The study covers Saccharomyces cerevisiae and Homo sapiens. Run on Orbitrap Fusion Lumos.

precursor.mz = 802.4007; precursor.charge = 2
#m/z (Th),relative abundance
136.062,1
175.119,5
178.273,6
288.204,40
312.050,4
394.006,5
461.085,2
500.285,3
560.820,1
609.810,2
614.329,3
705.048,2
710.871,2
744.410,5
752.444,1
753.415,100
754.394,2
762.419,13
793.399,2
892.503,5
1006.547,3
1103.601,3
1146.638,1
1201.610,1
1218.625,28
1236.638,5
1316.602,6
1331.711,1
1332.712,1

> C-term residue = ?
The residue is arginine (R).

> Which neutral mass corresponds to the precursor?
Mass (neutral) 1602.787 Da, computed as (m/z − 1.00728) × 2.

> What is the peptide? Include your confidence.
LGSQPIRAS[Phospho]NPDLR
Reliability: high, 99%

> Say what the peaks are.
175.119 y1; 288.204 y2; 500.285 y4; 614.329 y5; 609.810 y10²⁺; 752.444 b7; 1316.602 b12; 754.394 y7-H3PO4; 560.820 y10-H3PO4²⁺; 892.503 b9-H3PO4; 1006.547 b10-H3PO4; 1103.601 b11-H3PO4; 1331.711 b13-H3PO4; 753.415 precursor-H3PO4²⁺; 793.399 precursor-H2O²⁺; 1332.712 b13-H3PO4 M+1

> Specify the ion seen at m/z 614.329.
The peak at m/z 614.329 comes from y5, that is, the last 5 residues (NPDLR), charge 1+.

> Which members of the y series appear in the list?
y1, y2, y4, y5 and y10.

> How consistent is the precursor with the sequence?
Error -0.7 ppm vs. calculated m/z 802.4012.

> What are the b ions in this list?
b7 and b12.